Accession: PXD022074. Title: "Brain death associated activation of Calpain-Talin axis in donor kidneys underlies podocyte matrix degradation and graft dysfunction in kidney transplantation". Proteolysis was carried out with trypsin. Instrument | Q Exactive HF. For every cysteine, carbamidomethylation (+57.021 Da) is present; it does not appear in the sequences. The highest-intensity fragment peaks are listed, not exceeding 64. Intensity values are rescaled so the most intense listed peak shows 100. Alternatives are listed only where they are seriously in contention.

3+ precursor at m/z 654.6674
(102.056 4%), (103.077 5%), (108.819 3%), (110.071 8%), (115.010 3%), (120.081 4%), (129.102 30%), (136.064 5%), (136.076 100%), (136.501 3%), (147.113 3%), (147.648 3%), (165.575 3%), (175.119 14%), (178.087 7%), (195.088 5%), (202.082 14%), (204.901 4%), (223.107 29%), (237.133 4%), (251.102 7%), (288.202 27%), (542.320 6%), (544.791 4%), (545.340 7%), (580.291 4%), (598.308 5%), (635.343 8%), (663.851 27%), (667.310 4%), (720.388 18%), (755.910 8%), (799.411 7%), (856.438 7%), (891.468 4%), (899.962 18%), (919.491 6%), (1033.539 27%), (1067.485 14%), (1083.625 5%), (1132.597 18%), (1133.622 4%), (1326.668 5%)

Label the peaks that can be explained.
ion	m/z
y1	175.119
y2	288.202
y4	545.340
y7	919.491
y8	1033.539
y9	1132.597
y10++	635.343
y11++	663.851
y12++	720.388
y13++	755.910
y15++	856.438
y16++	899.962
b2	251.102
a2	223.107
int GH	195.088
int SN	202.082
int HV	237.133
imm E	102.056
imm H	110.071
imm Y	136.076

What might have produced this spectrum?
YSNSALGHVNCTIKELR [99%]

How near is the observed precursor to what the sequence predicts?
+0.8 ppm, based on a calculated m/z of 654.6669.

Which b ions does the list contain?
b2.